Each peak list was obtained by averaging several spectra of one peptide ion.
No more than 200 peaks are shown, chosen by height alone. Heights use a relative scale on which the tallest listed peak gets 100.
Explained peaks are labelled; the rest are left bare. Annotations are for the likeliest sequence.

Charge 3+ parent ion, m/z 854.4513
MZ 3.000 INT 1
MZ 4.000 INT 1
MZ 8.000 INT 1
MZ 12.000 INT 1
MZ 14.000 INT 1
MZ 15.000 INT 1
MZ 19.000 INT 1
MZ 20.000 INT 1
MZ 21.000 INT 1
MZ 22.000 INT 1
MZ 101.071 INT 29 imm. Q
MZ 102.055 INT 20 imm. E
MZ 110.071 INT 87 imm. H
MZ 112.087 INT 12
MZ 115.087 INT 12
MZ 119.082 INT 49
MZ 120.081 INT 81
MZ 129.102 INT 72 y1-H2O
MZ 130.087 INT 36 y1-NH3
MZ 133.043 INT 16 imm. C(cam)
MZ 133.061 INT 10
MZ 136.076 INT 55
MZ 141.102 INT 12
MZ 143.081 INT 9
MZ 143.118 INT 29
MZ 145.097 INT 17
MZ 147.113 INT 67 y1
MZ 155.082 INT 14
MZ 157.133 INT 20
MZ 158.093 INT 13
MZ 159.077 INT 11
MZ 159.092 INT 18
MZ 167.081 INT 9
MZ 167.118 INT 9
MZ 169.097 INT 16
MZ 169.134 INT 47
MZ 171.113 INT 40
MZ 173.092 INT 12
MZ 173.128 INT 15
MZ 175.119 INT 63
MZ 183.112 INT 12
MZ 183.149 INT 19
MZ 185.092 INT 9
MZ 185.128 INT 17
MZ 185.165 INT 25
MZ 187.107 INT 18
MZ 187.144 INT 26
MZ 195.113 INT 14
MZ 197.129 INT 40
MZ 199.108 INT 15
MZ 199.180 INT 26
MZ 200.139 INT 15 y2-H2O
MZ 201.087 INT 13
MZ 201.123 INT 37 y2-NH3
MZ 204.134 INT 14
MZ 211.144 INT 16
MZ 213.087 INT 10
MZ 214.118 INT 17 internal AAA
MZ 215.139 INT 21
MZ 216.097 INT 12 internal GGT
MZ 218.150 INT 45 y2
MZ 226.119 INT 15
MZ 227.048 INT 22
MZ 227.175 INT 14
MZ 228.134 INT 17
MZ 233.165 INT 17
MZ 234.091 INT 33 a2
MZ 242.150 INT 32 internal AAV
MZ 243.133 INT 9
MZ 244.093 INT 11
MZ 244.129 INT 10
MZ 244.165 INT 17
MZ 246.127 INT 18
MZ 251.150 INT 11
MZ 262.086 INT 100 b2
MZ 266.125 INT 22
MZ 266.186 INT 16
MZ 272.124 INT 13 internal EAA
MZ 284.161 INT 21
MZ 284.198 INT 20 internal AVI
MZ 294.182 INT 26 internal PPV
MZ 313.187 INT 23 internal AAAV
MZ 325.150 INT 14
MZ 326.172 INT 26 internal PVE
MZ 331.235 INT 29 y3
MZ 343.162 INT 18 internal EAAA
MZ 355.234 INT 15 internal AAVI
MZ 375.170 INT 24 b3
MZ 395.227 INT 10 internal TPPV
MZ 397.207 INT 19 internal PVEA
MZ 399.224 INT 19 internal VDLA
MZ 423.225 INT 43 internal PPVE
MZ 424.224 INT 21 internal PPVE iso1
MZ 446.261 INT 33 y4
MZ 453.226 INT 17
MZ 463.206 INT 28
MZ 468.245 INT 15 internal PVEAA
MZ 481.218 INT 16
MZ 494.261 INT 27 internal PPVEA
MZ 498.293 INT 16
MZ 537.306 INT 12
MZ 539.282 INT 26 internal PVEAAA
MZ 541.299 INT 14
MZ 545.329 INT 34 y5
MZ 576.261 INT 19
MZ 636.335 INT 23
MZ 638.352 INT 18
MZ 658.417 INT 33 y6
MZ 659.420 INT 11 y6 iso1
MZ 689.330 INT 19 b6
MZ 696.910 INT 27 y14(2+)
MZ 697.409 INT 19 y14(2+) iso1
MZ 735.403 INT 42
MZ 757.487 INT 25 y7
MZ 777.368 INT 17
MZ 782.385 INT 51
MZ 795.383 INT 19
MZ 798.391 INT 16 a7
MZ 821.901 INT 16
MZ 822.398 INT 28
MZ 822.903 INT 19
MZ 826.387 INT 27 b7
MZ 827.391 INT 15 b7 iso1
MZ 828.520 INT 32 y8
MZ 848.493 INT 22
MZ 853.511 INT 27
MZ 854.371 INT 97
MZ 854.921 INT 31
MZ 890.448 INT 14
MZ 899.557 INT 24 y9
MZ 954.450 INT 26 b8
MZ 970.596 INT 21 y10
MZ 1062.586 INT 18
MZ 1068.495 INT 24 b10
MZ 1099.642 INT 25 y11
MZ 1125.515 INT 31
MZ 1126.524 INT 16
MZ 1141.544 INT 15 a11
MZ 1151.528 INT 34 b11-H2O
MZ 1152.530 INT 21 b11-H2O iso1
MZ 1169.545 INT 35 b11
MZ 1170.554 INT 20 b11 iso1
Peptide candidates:
#1 TC[Carbamidomethyl]ISNIHQGGTPPVEAAAVIVDLAK | 99%
Molecular formula: C111H185N31O36S; Backbone bonds with an ion: 18 of 24; Protein: Ethanolamine ammonia-lyase small subunit (eutC, P19636); Order not fixed by the main ion series: T1-C2, S4-I6, P12-V14

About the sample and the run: The sample originates from Escherichia coli. The data were collected using HCD fragmentation.